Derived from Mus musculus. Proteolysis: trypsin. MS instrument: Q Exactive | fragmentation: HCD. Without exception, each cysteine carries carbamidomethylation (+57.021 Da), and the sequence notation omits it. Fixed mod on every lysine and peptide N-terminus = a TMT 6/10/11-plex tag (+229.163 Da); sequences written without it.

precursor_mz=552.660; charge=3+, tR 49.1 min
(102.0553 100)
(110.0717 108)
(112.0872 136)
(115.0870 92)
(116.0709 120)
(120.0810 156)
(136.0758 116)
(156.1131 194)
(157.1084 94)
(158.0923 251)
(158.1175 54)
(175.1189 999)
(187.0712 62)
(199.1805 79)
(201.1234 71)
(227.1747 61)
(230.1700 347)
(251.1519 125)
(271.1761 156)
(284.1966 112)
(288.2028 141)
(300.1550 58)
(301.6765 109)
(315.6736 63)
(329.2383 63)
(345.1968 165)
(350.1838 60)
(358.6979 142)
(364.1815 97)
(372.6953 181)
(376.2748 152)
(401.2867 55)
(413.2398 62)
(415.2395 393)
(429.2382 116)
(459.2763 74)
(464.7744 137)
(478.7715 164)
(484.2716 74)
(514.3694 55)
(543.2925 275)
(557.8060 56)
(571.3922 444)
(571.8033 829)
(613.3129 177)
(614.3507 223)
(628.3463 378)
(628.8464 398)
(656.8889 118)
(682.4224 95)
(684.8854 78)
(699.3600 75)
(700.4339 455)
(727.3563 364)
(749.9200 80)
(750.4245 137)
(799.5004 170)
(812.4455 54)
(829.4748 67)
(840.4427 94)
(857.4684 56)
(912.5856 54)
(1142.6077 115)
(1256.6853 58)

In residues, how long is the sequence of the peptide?
12 amino acid residues.

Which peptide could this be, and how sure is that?
DRENLVEGLLLR
Estimated probability: 0.99
Other possibilities: n/a

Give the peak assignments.
175.1189 y1; 288.2028 y2; 401.2867 y3; 514.3694 y4; 571.3922 y5; 700.4339 y6; 799.5004 y7; 912.5856 y8; 345.1968 b1; 251.1519 b2²⁺; 315.6736 b3²⁺; 372.6953 b4²⁺; 857.4684 b5; 429.2382 b5²⁺; 478.7715 b6²⁺; 543.2925 b7²⁺; 1142.6077 b8; 571.8033 b8²⁺; 628.3463 b9²⁺; 684.8854 b10²⁺; 157.1084 y1-H2O; 158.0923 y1-NH3; 271.1761 y2-NH3; 682.4224 y6-H2O; 484.2716 b2-NH3; 613.3129 b3-NH3; 727.3563 b4-NH3; 364.1815 b4-NH3²⁺; 840.4427 b5-NH3; 829.4748 a5; 187.0712 int. EG; 199.1805 int. LL-CO; 227.1747 int. LL; 284.1966 int. GLL; 300.1550 int. EGL; 413.2398 int. EGLL; 102.0553 E immonium; 112.0872 R-NH3 immonium; 230.1700 cleaved tag; 628.8464 b9²⁺ isotope

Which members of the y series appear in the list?
y1, y2, y3, y4, y5, y6, y7 and y8.

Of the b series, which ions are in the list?
b1, b2, b3, b4, b5, b6, b7, b8, b9 and b10.

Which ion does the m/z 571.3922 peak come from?
What appears at m/z 571.3922 is y5, namely the last 5 residues (GLLLR), charge 1+.

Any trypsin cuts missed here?
Count: 1. Location: after R2.